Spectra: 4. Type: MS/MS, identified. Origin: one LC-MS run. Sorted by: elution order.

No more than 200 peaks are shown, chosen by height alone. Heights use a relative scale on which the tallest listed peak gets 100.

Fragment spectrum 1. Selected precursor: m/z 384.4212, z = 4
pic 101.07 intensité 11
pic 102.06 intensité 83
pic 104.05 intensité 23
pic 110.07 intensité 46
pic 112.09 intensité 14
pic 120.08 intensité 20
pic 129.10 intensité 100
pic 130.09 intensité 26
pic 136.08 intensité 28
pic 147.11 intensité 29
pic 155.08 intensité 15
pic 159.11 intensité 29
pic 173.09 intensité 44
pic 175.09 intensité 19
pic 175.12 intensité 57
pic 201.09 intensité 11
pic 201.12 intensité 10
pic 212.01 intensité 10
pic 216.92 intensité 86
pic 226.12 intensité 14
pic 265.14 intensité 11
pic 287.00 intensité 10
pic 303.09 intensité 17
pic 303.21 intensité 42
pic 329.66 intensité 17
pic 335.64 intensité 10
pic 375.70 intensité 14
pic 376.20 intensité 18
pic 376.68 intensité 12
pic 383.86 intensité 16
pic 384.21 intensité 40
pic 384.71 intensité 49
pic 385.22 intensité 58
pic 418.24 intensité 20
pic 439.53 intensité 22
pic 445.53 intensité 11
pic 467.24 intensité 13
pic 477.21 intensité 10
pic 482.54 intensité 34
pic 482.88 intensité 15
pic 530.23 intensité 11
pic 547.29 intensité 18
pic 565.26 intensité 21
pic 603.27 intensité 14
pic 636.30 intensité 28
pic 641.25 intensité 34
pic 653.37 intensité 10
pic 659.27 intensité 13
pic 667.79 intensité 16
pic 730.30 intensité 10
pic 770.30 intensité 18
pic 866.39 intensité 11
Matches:
1. AEEERDEEEDKR (99%)
PTMs: none; Molecular formula: C59H95N19O29; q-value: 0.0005; From protein: Band 4.1-like protein 3 (EPB41L3, Q9Y2J2); Order not fixed by the main ion series: A1-E2, E4-D6
Matched peaks: y1 (175.12), y2 (303.21), y3 (418.24), y4 (547.29), y9 2+ (603.27), y10 2+ (667.79), y10 3+ (445.53), b2 (201.09), b6 (730.30), y4-H2O 2+ (265.14), y5-H2O 2+ (329.66), y10-NH3 2+ (659.27), a2 (173.09), Imm-E (102.06), Imm-R-NH3 (112.09)

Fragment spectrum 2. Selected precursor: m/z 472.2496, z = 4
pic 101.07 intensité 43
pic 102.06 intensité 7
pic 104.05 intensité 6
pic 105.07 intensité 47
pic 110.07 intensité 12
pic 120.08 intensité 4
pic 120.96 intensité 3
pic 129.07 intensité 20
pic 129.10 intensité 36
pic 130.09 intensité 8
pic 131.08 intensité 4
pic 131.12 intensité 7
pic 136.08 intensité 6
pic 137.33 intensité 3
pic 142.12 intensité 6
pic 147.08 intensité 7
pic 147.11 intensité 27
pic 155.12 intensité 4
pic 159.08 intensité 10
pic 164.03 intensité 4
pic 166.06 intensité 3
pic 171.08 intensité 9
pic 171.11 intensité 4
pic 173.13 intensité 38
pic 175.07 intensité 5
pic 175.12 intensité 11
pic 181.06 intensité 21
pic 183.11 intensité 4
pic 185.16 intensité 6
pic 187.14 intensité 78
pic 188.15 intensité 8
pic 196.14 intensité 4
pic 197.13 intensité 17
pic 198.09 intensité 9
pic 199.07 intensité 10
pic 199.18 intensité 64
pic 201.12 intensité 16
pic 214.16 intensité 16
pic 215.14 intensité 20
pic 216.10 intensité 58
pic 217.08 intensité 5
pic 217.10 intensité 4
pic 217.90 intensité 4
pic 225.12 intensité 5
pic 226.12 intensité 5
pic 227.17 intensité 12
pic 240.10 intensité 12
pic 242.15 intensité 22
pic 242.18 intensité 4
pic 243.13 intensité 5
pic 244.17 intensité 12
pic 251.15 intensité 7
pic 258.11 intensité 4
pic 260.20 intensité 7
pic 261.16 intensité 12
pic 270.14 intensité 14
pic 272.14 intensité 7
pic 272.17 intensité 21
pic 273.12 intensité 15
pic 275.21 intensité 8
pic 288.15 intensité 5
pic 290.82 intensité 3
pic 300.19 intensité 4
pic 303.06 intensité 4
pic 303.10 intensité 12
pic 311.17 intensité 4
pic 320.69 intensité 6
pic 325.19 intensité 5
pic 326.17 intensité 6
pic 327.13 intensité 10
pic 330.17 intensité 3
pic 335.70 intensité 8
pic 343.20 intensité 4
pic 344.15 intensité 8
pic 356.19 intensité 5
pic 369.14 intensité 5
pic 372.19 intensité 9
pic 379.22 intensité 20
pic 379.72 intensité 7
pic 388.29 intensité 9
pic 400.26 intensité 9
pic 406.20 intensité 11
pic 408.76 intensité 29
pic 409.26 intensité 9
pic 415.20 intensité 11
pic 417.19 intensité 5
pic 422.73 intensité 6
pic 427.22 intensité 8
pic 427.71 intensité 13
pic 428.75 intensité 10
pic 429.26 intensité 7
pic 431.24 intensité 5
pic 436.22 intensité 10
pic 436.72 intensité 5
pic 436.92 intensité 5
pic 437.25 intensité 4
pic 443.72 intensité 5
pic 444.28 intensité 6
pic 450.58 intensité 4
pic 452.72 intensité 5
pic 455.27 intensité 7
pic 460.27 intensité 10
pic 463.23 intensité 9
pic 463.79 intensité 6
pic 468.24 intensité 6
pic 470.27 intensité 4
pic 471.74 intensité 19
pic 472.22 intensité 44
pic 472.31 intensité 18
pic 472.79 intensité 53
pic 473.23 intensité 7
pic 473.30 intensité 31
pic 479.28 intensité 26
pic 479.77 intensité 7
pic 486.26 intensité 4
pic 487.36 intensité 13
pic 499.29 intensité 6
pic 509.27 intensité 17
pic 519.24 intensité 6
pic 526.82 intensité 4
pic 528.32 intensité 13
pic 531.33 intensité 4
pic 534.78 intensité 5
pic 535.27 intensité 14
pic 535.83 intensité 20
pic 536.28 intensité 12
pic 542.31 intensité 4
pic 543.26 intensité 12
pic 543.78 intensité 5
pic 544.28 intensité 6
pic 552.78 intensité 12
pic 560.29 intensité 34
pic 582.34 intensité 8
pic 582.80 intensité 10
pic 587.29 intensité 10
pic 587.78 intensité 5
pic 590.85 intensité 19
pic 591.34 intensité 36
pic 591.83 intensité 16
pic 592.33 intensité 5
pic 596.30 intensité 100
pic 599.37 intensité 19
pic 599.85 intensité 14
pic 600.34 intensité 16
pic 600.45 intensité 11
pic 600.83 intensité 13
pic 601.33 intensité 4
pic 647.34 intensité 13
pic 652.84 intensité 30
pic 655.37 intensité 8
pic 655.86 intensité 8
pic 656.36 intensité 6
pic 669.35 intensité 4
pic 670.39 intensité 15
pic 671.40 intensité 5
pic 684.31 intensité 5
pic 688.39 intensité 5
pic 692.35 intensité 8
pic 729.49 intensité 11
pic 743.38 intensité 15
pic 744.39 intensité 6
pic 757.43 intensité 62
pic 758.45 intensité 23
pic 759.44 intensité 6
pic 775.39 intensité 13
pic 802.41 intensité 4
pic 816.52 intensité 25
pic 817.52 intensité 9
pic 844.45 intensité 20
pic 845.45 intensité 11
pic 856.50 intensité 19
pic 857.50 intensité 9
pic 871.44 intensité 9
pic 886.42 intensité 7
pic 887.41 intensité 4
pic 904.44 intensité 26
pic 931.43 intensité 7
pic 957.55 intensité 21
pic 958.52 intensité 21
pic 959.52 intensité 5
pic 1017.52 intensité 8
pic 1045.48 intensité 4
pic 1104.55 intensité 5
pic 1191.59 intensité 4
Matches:
1. KLQESTQTVQSLHGSSR (90%)
PTMs: none; Molecular formula: C77H132N26O29; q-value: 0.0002; From protein: Serine/threonine-protein kinase MRCK beta (CDC42BPB, Q9Y5S2); Order not fixed by the main ion series: K1-E4, S5-V9, S11-L12, G14-S16
Matched peaks: y1 (175.12), y4 (406.20), y5 (543.26), y5 2+ (272.14), y7 (743.38), y7 2+ (372.19), y8 (871.44), y8 2+ (436.22), y13 3+ (463.23), b4 (499.29), y8-H2O 2+ (427.22), y8-NH3 2+ (427.71), b6-H2O (669.35), Imm-Q (101.07), Imm-E (102.06), Imm-H (110.07), y8 2+ M+1 (436.72), y7 M+1 (744.39)

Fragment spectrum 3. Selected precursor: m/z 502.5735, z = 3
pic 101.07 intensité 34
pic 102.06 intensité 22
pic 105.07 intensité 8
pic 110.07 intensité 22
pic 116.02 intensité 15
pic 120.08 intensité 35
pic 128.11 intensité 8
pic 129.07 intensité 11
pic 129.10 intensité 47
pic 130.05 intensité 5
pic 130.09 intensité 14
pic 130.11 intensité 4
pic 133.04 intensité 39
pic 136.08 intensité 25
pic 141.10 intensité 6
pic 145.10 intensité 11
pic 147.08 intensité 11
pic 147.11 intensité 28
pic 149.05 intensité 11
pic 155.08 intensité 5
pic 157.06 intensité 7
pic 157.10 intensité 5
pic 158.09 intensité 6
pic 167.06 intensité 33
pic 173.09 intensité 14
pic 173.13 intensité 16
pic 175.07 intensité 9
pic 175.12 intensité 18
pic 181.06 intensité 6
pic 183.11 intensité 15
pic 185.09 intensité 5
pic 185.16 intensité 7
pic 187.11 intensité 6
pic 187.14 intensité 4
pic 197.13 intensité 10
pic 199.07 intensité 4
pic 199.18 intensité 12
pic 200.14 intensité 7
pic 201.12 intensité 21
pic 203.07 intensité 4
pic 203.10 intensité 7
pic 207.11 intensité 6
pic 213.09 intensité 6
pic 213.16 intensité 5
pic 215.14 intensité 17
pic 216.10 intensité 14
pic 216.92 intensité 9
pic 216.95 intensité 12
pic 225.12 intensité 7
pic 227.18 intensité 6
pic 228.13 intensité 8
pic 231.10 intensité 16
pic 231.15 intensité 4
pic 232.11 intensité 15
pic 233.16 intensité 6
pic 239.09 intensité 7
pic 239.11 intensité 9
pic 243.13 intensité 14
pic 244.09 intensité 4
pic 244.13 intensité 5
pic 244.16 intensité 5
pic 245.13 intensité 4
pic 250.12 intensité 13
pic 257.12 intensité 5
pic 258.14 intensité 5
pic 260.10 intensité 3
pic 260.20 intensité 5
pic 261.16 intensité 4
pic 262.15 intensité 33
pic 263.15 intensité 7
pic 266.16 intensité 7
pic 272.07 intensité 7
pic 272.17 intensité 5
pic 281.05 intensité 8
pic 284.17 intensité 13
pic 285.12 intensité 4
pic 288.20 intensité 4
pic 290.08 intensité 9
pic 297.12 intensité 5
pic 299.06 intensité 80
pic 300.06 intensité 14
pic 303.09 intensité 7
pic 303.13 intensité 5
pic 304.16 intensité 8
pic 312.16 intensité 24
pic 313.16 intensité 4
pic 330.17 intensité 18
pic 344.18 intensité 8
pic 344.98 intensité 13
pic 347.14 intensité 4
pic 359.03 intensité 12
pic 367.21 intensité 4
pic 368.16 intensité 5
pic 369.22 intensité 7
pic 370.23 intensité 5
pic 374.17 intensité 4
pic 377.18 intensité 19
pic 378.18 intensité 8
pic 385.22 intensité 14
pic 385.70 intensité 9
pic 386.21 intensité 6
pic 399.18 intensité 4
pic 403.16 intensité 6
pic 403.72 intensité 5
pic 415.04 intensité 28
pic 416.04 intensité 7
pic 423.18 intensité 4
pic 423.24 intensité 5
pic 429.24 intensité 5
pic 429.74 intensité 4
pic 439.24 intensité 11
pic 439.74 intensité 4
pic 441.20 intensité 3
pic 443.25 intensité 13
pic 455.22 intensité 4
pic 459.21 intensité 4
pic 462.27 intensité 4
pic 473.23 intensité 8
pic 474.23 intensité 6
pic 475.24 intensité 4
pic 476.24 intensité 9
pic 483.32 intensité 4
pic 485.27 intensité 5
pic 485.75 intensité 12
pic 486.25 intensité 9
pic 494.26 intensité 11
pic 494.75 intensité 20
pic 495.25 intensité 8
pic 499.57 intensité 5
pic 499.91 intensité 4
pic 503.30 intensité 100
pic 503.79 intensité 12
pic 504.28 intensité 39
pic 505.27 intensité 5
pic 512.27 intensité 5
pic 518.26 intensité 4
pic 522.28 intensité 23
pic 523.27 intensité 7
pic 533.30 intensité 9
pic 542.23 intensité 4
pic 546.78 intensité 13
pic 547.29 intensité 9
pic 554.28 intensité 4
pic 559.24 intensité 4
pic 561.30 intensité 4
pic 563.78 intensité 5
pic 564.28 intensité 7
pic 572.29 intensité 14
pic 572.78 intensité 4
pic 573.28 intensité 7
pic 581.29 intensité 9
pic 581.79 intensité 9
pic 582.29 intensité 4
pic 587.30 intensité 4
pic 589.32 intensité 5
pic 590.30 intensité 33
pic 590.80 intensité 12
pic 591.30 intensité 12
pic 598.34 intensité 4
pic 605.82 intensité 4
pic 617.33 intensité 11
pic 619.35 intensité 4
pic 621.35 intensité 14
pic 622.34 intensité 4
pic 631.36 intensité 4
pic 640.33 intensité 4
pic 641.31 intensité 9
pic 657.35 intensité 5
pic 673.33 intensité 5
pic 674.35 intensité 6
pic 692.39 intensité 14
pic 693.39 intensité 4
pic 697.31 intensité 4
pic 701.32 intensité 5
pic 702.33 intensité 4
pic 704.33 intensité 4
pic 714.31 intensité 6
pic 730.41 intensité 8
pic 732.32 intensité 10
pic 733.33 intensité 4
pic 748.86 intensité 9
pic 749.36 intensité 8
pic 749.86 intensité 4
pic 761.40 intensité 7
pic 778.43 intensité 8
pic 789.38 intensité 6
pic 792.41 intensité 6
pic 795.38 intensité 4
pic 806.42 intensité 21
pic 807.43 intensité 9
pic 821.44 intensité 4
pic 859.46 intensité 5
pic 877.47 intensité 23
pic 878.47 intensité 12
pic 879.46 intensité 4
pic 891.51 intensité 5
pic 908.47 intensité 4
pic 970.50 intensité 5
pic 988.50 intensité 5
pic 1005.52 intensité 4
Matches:
1. KFFYSDQNVDSR (90%)
PTMs: none; Molecular formula: C67H96N18O22; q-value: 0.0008; Order not fixed by the main ion series: K1-F3, Y4-S5, D6-Q7
Matched peaks: y1 (175.12), y2 (262.15), y3 (377.18), y4 (476.24), y5 (590.30), b3 (423.24), b5 (673.33), y1-NH3 (158.09), y2-NH3 (245.13), y6-NH3 (701.32), Imm-Q (101.07), Imm-F (120.08), Imm-Y (136.08), y2 M+1 (263.15), y3 M+1 (378.18), y5 M+1 (591.30)
Apparently also in the isolation window: VTELEC[+57.0215]VSSQANAVHTHK, charge 4, m/z 503.25; its peaks: y1 (147.11), b2 (201.12), y2 (284.17), b3 (330.17), b4 (443.25), y4 (522.28), b5 (572.29), y5 (621.35), y6 (692.39), b6 (732.32), y7 (806.42), y8 (877.47)

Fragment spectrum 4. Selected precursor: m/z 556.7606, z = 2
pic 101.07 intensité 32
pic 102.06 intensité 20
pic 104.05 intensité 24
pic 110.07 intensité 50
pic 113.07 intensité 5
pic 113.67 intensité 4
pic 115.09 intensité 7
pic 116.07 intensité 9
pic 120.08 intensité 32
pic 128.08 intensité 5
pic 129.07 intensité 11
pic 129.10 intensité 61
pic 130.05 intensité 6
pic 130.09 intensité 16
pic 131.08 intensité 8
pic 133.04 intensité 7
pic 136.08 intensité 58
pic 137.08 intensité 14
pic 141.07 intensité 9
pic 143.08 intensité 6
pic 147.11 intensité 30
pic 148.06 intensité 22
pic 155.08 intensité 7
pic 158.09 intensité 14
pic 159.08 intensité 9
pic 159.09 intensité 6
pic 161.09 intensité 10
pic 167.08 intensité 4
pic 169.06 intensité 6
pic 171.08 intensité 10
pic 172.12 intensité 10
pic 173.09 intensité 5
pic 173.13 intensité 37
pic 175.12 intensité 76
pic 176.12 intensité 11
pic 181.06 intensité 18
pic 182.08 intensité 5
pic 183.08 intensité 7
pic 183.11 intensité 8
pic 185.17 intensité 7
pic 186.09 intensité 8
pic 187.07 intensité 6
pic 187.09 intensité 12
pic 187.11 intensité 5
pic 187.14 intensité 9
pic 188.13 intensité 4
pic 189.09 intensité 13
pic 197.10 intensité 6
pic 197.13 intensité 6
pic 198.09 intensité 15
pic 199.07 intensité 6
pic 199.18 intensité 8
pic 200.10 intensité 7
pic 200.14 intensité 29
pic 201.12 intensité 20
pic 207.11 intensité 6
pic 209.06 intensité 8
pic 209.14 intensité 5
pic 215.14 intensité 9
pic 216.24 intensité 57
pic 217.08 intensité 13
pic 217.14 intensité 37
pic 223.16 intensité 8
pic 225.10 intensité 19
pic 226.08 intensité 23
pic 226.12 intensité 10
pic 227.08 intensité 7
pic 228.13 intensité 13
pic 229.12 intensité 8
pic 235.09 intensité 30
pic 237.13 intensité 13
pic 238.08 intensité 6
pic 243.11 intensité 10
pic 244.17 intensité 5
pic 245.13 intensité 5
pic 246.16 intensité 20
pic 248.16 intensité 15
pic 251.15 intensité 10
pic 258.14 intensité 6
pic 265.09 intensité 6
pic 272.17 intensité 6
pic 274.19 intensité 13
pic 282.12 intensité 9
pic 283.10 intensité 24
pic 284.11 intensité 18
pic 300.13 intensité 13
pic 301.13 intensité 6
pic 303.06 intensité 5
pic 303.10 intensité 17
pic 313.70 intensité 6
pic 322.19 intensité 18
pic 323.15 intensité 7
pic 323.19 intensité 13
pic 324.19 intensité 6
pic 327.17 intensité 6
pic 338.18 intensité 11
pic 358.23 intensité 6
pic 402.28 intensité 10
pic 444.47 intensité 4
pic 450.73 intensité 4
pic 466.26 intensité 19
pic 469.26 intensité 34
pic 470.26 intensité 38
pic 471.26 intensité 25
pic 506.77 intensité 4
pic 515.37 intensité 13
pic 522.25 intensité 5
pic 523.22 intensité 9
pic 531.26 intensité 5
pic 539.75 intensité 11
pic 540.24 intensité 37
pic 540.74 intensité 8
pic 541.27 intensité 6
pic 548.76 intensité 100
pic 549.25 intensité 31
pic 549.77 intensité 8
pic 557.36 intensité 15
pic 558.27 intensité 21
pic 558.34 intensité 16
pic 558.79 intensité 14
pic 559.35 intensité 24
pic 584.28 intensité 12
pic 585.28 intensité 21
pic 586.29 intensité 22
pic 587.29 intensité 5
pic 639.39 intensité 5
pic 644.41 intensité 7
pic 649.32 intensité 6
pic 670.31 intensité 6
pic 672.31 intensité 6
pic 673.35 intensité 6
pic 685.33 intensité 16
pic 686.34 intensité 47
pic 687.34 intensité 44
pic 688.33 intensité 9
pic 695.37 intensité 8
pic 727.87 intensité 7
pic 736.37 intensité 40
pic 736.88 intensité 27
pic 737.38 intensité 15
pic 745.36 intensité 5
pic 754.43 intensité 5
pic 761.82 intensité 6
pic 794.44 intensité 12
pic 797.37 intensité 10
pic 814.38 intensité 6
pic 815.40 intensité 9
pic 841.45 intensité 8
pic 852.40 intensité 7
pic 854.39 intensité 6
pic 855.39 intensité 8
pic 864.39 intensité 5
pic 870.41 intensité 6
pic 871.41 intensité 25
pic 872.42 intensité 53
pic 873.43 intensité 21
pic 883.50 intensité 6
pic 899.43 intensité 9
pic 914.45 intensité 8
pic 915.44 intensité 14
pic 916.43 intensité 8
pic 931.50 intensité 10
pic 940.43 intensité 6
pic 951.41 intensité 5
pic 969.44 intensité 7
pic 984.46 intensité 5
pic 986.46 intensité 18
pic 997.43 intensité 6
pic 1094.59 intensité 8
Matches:
1. QNGQTDFFR (99%)
PTMs: none; Molecular formula: C48H69N15O16; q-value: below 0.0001; From protein: Tenascin-R (TNR, Q92752); Order not fixed by the main ion series: none
Matched peaks: y1 (175.12), y2 (322.19), y3 (469.26), y4 (584.28), y5 (685.33), y7 (870.41), y8 (984.46), b2 (243.11), b3 (300.13), y1-NH3 (158.09), y7-H2O (852.40), b2-H2O (225.10), b2-NH3 (226.08), b3-H2O (282.12), b3-NH3 (283.10), a1 (101.07), Imm-F (120.08), y1 M+1 (176.12), b2-NH3 M+1 (227.08), b3 M+1 (301.13)

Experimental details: organism=Homo sapiens. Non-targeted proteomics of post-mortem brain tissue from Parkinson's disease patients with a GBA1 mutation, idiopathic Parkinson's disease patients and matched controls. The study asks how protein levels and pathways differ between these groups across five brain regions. Cleaved with trypsin. MS2 spectra: HCD, acquired on Q Exactive HF.